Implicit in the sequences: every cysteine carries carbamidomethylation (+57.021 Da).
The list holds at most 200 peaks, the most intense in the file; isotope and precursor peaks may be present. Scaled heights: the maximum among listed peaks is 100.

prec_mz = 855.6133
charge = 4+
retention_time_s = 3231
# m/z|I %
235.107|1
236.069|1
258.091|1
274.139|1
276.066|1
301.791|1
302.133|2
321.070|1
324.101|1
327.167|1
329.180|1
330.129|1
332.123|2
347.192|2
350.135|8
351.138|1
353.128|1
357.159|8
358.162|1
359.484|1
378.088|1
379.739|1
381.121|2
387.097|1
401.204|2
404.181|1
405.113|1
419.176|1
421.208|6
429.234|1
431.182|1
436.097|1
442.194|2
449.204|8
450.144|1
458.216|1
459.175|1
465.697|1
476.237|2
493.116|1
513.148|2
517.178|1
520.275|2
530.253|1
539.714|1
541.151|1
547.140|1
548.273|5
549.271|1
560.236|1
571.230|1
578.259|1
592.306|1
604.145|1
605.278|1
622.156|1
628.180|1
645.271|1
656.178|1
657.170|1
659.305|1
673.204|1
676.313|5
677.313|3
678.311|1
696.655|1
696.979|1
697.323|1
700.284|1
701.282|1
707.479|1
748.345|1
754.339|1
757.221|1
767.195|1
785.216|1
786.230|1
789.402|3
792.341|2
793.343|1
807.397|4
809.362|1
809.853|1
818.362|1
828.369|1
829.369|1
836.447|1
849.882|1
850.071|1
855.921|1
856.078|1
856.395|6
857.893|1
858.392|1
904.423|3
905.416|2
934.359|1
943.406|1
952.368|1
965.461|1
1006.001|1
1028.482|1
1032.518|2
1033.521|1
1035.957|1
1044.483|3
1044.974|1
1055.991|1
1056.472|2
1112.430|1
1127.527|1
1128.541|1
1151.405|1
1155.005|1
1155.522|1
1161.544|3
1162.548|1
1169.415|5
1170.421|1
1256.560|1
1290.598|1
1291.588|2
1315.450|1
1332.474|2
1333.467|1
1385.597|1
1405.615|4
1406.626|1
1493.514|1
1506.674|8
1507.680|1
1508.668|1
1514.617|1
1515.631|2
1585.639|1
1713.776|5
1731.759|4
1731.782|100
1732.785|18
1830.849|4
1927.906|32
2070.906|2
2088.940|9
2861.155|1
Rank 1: FSDVVEDCCGYCPVPQTDEEKDIAEEEAK (confidence 99%)
Mods: only the fixed ones; Monoisotopic mass: 3418.4163 Da; Backbone bonds with an ion: 22 of 28; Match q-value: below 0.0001; Protein: Ankyrin repeat protein (SMACR_04900, A0A8S8ZRJ0); Protein positions: 438-466; Order not fixed by the main ion series: F1-S2, E6-D7, C9-G10, P15-Q16, E27-K29
Peak annotations: 235.11 b2 | 258.09 CP internal | 276.07 DC internal | 302.13 SDV internal | 321.07 CC internal | 324.10 YC internal | 327.17 PQT internal | 329.18 y3-H2O | 330.13 AEE internal | 332.12 b3-H2O | 347.19 y3 | 350.14 b3 | 351.14 b3 M+1 | 357.16 CPV internal | 358.16 CPV internal M+1 | 378.09 CCG internal | 381.12 CGY internal | 401.20 SDVV internal | 421.21 a4 | 436.10 DCC internal | 442.19 PQTD internal | 449.20 b4 | 458.22 y4-H2O | 476.24 y4 | 493.12 DCCG internal | 520.28 a5 | 530.25 b5-H2O | 541.15 CCGY internal | 548.27 b5 | 605.28 y5 | 659.31 b6-H2O | 676.31 y6 | 677.31 y6 M+1 | 678.31 y6 M+2 | 696.66 y18 3+ | 789.40 y7 | 792.34 b7 | 793.34 b7 M+1 | 809.36 y14-NH3 2+ | 857.89 y15-NH3 2+ | 858.39 y15-NH3 2+ M+1 | 904.42 y8 | 934.36 b8-H2O | 952.37 b8 | 1032.52 y9 | 1033.52 y9 M+1 | 1035.96 y18-NH3 2+ | 1044.48 y18 2+ | 1151.41 b10-H2O | 1161.54 y10 | 1162.55 y10 M+1 | 1169.42 b10 | 1170.42 b10 M+1 | 1290.60 y11 | 1332.47 b11 | 1333.47 b11 M+1 | 1405.62 y12 | 1406.63 y12 M+1 | 1506.67 y13 | 1507.68 y13 M+1 | 1713.78 y15-H2O | 1731.78 y15 | 1732.79 y15 M+1 | 1830.85 y16 | 1927.91 y17 | 2070.91 y18-NH3

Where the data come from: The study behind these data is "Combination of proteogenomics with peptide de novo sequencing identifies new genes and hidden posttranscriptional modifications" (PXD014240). Origin (species): Sordaria macrospora. Sample details: strain: R19027 (wild type); genotype: wild type; genome: PRJNA391581; material: mycelium; time: 7 days; medium: BMM liquid medium; method: trypsin digestion, pH 8. Proteins were cut into peptides with trypsin.